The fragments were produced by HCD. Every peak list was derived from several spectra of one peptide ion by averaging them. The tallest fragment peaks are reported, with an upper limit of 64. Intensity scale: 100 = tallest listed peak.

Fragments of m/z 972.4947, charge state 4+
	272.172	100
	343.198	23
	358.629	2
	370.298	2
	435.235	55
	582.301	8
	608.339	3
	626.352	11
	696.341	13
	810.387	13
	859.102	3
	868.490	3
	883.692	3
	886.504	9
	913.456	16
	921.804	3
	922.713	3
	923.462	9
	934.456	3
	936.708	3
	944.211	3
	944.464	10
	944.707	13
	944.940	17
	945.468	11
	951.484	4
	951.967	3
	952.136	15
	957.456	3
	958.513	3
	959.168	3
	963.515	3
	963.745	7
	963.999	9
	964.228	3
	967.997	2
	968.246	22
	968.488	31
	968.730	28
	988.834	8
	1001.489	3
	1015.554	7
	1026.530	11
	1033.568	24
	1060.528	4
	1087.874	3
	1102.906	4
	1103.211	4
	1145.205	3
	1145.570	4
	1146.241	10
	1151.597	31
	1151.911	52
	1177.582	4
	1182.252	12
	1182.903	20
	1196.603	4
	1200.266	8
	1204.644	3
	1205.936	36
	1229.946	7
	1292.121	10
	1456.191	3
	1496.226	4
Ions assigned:
272.172,y2
435.235,y3
582.301,y4
696.341,y5
810.387,y6
923.462,y7
1196.603,y9
952.136,y24³⁺
1087.874,y27³⁺
1182.252,y30³⁺
1205.936,y31³⁺
343.198,b4
626.352,b7
886.504,b9
1033.568,b10
608.339,b7-H2O
868.490,b9-H2O
1015.554,b10-H2O
967.997,p-H2O⁴⁺
968.246,p-NH3⁴⁺
968.488,p-NH3⁴⁺ 13C
968.730,p-NH3⁴⁺ 13C2
Call: TVAAPSVFIFPPSDEQLK[Hex]SGTASVVC[Carbamidomethyl]LLNNFYPR - 0.90
Modifications: a hexose on K18 and carbamidomethylation on C26
Calculated monoisotopic mass: 3885.9499 Da
Bond coverage: 12 of 33